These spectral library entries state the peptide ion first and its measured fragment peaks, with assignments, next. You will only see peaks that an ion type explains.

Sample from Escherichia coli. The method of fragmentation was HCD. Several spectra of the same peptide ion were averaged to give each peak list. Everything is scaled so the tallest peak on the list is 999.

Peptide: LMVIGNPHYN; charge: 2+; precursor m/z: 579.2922
136.076 96 imm. Y
217.137 999 a2+
218.143 65 a2+ isotope
245.132 855 b2+
285.157 48 internal IGN
296.124 33 y2+
344.201 173 b3+
398.182 47 internal PHY
406.183 114 internal GNPH
433.183 143 y3+
512.227 56 y4-H2O+
513.216 57 y4-NH3+
530.236 491 y4+
684.272 55 y6-NH3+
701.302 335 y6+
797.361 41 y7-NH3+
814.385 246 y7+
913.455 189 y8+
Probability: 99%

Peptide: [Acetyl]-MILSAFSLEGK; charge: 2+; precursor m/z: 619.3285
102.055 172 imm. E
104.054 242 imm. M
120.081 588 imm. F
129.102 411 y1-H2O+
130.086 84 y1-NH3+
146.064 999 a1+
147.113 155 y1+
173.129 118 internal LS-CO
174.058 99 b1+
183.113 81 internal LS-H2O
187.108 61 y2-NH3+
199.181 227 internal IL-CO
201.123 204 internal LS
204.135 202 y2+
207.113 76 internal FS-CO
227.176 87 internal IL
235.107 63 internal FS
259.147 877 a2+
269.131 78 b2-H2O+
287.142 369 b2+
315.167 157 y3-H2O+
333.177 165 y3+
446.262 122 y4+
533.294 162 y5+
680.362 119 y6+
751.400 117 y7+
838.430 271 y8+
951.516 330 y9+
Probability: 99%

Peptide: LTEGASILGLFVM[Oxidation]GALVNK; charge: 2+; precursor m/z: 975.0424
129.102 102 y1-H2O+
147.113 103 y1+
187.144 92 a2+
197.128 171 b2-H2O+
215.139 147 b2+
231.098 69 internal TE
244.129 200 y2-NH3+
258.109 70 internal EGA
261.156 410 y2+
288.119 162 internal TEG
326.170 108 b3-H2O+
359.156 192 internal TEGA
360.224 200 y3+
401.204 80 b4+
444.246 93 a5+
454.230 159 b5-H2O+
472.239 144 b5+
473.309 216 y4+
541.260 327 b6-H2O+
544.344 64 y5+
559.271 156 b6+
601.367 265 y6+
644.360 116 a7+
654.345 389 b7-H2O+
672.357 150 b7+
684.400 131 y7-CH4SO+
748.403 274 y7+
767.428 138 b8-H2O+
783.471 85 y8-CH4SO+
824.451 103 b9-H2O+
842.462 73 b9+
930.539 161 y9-CH4SO+
937.532 65 b10-H2O+
994.538 437 y9+
1043.619 67 y10-CH4SO+
1100.646 415 y11-CH4SO+
1107.618 178 y10+
1164.645 999 y11+
1213.731 306 y12-CH4SO+
1277.731 676 y12+
1390.808 131 y13+
1413.844 87 y14-CH4SO+
1477.838 201 y14+
Probability: 99%

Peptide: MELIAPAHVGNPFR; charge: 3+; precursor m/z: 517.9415
110.072 385 imm. H
120.081 226 imm. F
175.120 140 y1+
199.181 298 internal LI-CO
215.139 999 internal EL-CO
227.176 201 internal LI
233.096 652 a2+
237.135 66 internal HV
243.134 594 internal EL
244.135 216 internal EL isotope
261.091 767 b2+
306.157 130 internal PAH
356.218 157 internal ELI
374.175 163 b3+
405.225 78 internal PAHV
413.720 492 y7++
419.241 87 y3+
449.238 118 y8++
497.765 678 y9++
533.284 544 y4+
590.306 580 y5+
646.369 74 y12++
689.375 430 y6+
826.433 199 y7+
897.471 156 y8+
994.525 452 y9+
1065.561 175 y10+
Probability: 99%

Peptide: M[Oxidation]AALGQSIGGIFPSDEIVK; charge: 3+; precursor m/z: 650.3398
173.129 46 internal SI-CO
201.123 49 internal SI
219.080 122 b2+
229.154 73 y2-NH3+
243.134 56 internal EI
262.122 57 a3+
290.117 134 b3+
299.170 41 internal LGQ
300.119 66 internal PSD
385.696 65 y7-NH3++
394.214 253 y7++
403.202 70 b4+
429.162 132 internal PSDE
460.220 50 b5+
467.750 126 y8++
488.307 86 y4+
542.246 170 internal PSDEI
588.280 80 b6+
641.312 52 internal PSDEIV
657.305 144 b7-H2O+
658.297 65 b7-H2O+ isotope
675.312 226 b7+
690.369 133 y6+
770.389 61 b8-H2O+
787.420 999 y7+
884.427 74 b10-H2O+
902.440 200 b10+
934.490 472 y8+
997.519 45 b11-H2O+
1104.591 52 y10+
1161.616 311 y11+
Probability: 99%